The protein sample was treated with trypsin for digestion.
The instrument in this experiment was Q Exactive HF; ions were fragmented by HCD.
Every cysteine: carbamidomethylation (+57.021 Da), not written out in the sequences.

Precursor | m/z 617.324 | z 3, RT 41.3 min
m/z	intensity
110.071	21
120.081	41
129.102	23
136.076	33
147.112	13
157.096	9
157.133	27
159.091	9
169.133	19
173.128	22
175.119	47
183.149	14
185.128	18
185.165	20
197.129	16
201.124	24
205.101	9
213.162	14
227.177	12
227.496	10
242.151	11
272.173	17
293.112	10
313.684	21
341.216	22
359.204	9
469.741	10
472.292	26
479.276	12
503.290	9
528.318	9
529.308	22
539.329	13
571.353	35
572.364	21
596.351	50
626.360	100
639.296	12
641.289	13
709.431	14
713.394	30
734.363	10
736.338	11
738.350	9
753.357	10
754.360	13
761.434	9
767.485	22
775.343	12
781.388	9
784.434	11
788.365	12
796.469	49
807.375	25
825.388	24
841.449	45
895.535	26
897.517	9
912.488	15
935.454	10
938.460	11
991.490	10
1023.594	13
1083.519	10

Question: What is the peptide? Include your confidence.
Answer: APHN[Deamidated]GFLSLAGASPGPVTR (90%)

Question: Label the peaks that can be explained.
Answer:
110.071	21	Imm-H
120.081	41	Imm-F
129.102	23	?
136.076	33	?
147.112	13	?
157.096	9	?
157.133	27	?
159.091	9	?
169.133	19	?
173.128	22	?
175.119	47	y1+
183.149	14	?
185.128	18	?
185.165	20	?
197.129	16	?
201.124	24	?
205.101	9	?
213.162	14	?
227.177	12	?
227.496	10	?
242.151	11	internal LAG
272.173	17	?
293.112	10	?
313.684	21	y6++
341.216	22	?
359.204	9	?
469.741	10	b9++
472.292	26	y4+
479.276	12	?
503.290	9	?
528.318	9	?
529.308	22	y5+
539.329	13	?
571.353	35	?
572.364	21	?
596.351	50	?
626.360	100	y6+
639.296	12	?
641.289	13	?
709.431	14	?
713.394	30	y7+
734.363	10	?
736.338	11	?
738.350	9	b7+
753.357	10	?
754.360	13	?
761.434	9	?
767.485	22	?
775.343	12	?
781.388	9	?
784.434	11	y8+
788.365	12	?
796.469	49	?
807.375	25	b8-H2O+
825.388	24	b8+
841.449	45	y9+
895.535	26	?
897.517	9	?
912.488	15	y10+
935.454	10	?
938.460	11	?
991.490	10	b10-H2O+
1023.594	13	?
1083.519	10	?

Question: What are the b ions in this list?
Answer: b7, b8 and b9.